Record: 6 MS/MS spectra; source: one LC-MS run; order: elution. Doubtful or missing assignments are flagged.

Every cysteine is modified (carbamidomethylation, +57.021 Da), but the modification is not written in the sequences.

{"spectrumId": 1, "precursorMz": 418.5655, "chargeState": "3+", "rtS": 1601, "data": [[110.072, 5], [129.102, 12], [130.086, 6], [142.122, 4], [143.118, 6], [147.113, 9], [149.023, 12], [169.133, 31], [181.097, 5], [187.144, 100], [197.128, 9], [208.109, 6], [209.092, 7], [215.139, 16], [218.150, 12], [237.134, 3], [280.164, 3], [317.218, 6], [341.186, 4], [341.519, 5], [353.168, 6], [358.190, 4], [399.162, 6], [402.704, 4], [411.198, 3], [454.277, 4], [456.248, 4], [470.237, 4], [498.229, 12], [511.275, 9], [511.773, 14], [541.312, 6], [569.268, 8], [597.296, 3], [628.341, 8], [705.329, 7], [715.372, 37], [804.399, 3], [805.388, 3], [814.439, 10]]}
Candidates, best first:
- TLQPVSSSHVAK - 0.99
Peak identities: 187.144 a2, 715.372 y7, 215.139 b2, 218.150 y2, 129.102 y1-H2O, 814.439 y8, 147.113 y1, 511.275 y10-H2O++, 197.128 b2-H2O, 628.341 y6, 399.162 internal-SSSH, 130.086 y1-NH3, 317.218 y3, 541.312 y5, 110.072 immonium H, 454.277 y4, 358.190 y7++, 456.248 y9++, 237.134 internal-HV, 411.198 internal-SSHV

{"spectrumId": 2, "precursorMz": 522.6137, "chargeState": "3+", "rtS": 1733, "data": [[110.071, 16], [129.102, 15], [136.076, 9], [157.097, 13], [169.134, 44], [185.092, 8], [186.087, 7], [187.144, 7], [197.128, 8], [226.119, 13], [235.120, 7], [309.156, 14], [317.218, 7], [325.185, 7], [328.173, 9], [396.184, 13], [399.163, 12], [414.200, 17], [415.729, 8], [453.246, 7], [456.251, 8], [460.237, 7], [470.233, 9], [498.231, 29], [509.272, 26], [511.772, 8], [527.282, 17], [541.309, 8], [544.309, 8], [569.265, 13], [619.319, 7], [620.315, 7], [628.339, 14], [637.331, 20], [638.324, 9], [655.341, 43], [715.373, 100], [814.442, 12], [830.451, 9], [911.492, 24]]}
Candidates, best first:
- SPQTLQPVSSSHVAK - 0.98
Peak identities: 715.373 y7, 169.134 internal-PV-CO, 655.341 b6, 509.272 b5-H2O, 911.492 y9, 637.331 b6-H2O, 527.282 b5, 414.200 b4, 110.071 immonium H, 129.102 y1-H2O, 628.339 y6, 157.097 a2, 396.184 b4-H2O, 226.119 internal-PQ, 399.163 internal-SSSH, 814.442 y8, 185.092 b2, 541.309 y5, 456.251 y9++, 197.128 internal-PV, 317.218 y3, 325.185 internal-QPV

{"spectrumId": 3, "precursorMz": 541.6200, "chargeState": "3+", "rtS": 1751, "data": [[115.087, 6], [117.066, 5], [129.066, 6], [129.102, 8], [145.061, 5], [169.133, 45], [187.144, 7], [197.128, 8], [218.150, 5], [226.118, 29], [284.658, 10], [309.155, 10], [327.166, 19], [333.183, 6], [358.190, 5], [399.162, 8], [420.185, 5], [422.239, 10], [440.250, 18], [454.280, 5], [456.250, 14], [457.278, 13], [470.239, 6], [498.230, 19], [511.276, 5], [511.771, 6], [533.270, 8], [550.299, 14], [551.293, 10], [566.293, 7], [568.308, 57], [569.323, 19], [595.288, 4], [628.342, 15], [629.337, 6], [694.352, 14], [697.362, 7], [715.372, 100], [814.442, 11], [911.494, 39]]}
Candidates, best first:
- GSPQTLQPVSSSHVAK - 0.90
Peak identities: 715.372 y7, 568.308 y11-NH3++, 169.133 internal-PV-CO, 911.494 y9, 226.118 internal-PQ, 327.166 internal-PQT, 440.250 internal-PQTL, 628.342 y6, 694.352 b7-H2O, 456.250 y9++, 814.442 y8, 309.155 internal-PQT-H2O, 197.128 internal-PV, 129.102 y1-H2O, 399.162 internal-SSSH, 566.293 b6-H2O, 697.362 y7-H2O, 511.771 y10-NH3++, 454.280 y4, 145.061 b2, 117.066 a2, 218.150 y2, 358.190 y7++, 511.276 y10-H2O++

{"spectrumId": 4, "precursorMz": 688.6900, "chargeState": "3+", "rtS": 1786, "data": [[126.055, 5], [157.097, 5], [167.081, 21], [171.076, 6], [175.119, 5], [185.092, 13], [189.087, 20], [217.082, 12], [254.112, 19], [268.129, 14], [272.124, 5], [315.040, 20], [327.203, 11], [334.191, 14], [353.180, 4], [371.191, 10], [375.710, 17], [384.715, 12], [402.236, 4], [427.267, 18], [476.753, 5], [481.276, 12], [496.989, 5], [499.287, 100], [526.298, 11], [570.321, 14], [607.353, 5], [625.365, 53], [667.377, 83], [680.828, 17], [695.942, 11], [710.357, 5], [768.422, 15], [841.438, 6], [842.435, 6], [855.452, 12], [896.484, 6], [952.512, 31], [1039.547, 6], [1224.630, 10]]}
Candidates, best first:
- SEPTKAGAVPSSPSTPAPPSAK - 0.90
Peak identities: 499.287 y5, 667.377 y7, 952.512 y10, 167.081 internal-PS-H2O, 189.087 a2, 254.112 internal-PSS-H2O, 375.710 y8-H2O++, 768.422 y8, 334.191 y7++, 570.321 y6, 185.092 internal-PS, 855.452 y9, 384.715 y8++, 481.276 y5-H2O, 217.082 b2, 327.203 internal-PTK, 526.298 internal-PTKAGA, 371.191 internal-VPSS, 841.438 b9, 1039.547 y11, 476.753 y10++, 272.124 internal-PSS, 157.097 internal-PS-CO, 402.236 y4, 353.180 internal-APPS

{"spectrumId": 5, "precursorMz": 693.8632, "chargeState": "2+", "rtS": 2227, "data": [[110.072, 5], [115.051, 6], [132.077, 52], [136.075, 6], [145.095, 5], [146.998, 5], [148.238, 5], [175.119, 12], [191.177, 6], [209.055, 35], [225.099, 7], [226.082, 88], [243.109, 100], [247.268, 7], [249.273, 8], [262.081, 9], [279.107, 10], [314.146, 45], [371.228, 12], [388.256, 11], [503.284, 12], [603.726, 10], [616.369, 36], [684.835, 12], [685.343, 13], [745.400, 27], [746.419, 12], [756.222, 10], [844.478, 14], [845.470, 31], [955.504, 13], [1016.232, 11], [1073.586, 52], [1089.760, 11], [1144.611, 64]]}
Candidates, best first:
- NQATQVELDQLK - 0.99
Peak identities: 243.109 b2, 226.082 b2-NH3, 1144.611 y10, 1073.586 y9, 314.146 b3, 616.369 y5, 844.478 y7, 955.504 y8-NH3, 371.228 y3-NH3, 503.284 y4, 388.256 y3, 225.099 b2-H2O

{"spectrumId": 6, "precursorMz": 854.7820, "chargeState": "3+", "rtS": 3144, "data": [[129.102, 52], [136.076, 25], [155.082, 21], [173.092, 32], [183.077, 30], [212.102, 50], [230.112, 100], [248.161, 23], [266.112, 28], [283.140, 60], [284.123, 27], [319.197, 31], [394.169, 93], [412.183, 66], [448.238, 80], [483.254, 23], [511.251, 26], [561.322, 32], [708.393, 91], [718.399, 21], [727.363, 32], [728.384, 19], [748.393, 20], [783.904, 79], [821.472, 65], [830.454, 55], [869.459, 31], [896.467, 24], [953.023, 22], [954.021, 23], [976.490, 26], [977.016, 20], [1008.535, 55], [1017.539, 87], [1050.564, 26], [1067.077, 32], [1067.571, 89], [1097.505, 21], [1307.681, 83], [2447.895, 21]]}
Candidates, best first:
- QATQVELDQLKEQTQLFIEATK picked at isotope +1 - 0.40
- QATQ[Deamidated]VELDQLKEQTQLFIEATK - 0.30
- Q[Deamidated]ATQVELDQLKEQTQLFIEATK - 0.20
Peak identities (top candidate): 230.112 internal-TQ, 708.393 y6, 1067.571 y18++ isotope, 1017.539 y17++, 1307.681 y11, 448.238 y4, 412.183 b4-NH3, 821.472 y7, 283.140 b3-H2O, 1008.535 y17-H2O++, 830.454 y14-NH3++, 129.102 y1-H2O, 212.102 internal-TQ-H2O, 561.322 y5, 1067.077 y18++, 173.092 internal-AT, 319.197 y3, 183.077 b2-NH3, 284.123 b3-NH3, 1050.564 y9, 511.251 b5-NH3, 896.467 y15++, 248.161 y2, 953.023 y16++, 155.082 internal-AT-H2O, 718.399 y12++

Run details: The sample was taken from Homo sapiens. Fragmentation method: HCD.